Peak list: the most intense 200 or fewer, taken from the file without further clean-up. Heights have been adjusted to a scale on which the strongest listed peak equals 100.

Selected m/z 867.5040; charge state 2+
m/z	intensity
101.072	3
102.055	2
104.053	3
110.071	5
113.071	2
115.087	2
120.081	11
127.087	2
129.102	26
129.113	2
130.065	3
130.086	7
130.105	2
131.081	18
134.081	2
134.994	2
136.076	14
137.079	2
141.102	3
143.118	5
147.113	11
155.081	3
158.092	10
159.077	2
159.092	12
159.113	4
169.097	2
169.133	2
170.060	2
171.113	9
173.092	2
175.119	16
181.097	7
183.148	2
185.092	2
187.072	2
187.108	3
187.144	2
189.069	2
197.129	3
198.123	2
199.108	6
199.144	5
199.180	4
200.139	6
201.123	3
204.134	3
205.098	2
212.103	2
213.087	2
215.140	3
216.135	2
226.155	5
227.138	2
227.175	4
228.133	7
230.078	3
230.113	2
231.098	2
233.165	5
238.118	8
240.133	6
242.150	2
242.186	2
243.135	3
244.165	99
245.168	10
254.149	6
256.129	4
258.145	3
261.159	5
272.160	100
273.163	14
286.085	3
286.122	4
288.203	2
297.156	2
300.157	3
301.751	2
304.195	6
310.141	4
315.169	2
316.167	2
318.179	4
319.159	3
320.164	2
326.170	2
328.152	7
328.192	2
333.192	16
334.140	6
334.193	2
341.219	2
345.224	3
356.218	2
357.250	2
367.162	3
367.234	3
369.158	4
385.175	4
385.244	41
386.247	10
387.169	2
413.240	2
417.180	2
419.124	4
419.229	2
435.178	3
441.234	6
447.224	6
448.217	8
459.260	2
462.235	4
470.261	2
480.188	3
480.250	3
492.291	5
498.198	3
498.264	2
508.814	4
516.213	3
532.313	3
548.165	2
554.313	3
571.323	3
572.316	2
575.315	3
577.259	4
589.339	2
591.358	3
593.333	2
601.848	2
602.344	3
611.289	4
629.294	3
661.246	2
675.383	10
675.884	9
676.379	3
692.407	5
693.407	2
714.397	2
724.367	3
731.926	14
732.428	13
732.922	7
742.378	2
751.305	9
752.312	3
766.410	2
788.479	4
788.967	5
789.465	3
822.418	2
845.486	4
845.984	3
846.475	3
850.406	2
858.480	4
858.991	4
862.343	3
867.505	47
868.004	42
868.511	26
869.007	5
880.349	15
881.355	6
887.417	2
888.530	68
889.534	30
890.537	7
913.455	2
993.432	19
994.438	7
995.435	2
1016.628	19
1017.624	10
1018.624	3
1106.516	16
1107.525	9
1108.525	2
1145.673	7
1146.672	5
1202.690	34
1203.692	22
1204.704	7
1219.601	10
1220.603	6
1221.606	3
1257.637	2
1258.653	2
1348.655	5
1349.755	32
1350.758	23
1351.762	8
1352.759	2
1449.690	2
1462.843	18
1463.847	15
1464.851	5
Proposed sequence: (+57.02)-TLLFGEKPVTVFGIR, probability 60%
Measured neutral mass: 1732.993 Da
Annotated peaks: 175.12 -> y1, 288.20 -> y2, 345.22 -> y3, 492.29 -> y4, 591.36 -> y5, 692.41 -> y6, 888.53 -> y8, 1016.63 -> y9, 508.81 -> y9^2, 1145.67 -> y10, 1202.69 -> y11, 601.85 -> y11^2, 1349.76 -> y12, 675.38 -> y12^2, 1462.84 -> y13, 731.93 -> y13^2, 159.08 -> b1, 272.16 -> b2, 385.24 -> b3, 532.31 -> b4, 589.34 -> b5, 846.48 -> b7, 572.32 -> b10^2, 158.09 -> y1-NH3, 328.19 -> y3-NH3, 593.33 -> y11-NH3^2, 254.15 -> b2-H2O, 367.23 -> b3-H2O, 571.32 -> b5-H2O, 131.08 -> a1, 244.17 -> a2, 357.25 -> a3, 867.51 -> precursor^2, 143.12 -> internal GI-CO, 169.13 -> internal PV-CO, 171.11 -> internal GI, 187.07 -> internal GE, 197.13 -> internal PV, 199.18 -> internal LL-CO, 201.12 -> internal VT, 205.10 -> internal FG, 226.16 -> internal KP, 227.18 -> internal LL, 233.17 -> internal LF-CO, 240.13 -> internal EK-H2O, 258.15 -> internal EK, 261.16 -> internal LF, 297.16 -> internal GEK-H2O, 315.17 -> internal GEK, 318.18 -> internal LFG, 334.14 -> internal FGE, 447.22 -> internal LFGE, 462.24 -> internal FGEK, 102.06 -> E immonium, 120.08 -> F immonium, 129.11 -> R immonium, 245.17 -> a2 isotope, 273.16 -> b2 isotope, 386.25 -> b3 isotope, 675.88 -> y12^2 isotope, 676.38 -> y12^2 2nd isotope, 693.41 -> y6 isotope, 732.43 -> y13^2 isotope, 868.00 -> precursor^2 isotope, 868.51 -> precursor^2 2nd isotope, 869.01 -> precursor^2 3rd isotope, 889.53 -> y8 isotope, 890.54 -> y8 2nd isotope, 1017.62 -> y9 isotope, 1018.62 -> y9 2nd isotope, 1146.67 -> y10 isotope, 1203.69 -> y11 isotope, 1204.70 -> y11 2nd isotope, 1350.76 -> y12 isotope, 1351.76 -> y12 2nd isotope, 1352.76 -> y12 3rd isotope, 1463.85 -> y13 isotope, 1464.85 -> y13 2nd isotope

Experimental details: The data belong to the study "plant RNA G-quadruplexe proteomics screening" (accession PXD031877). Sample: Arabidopsis thaliana. Conditions of this sample: material: 7-day-old seedling lysate. Cleaved with trypsin. Recorded on Q Exactive HF-X.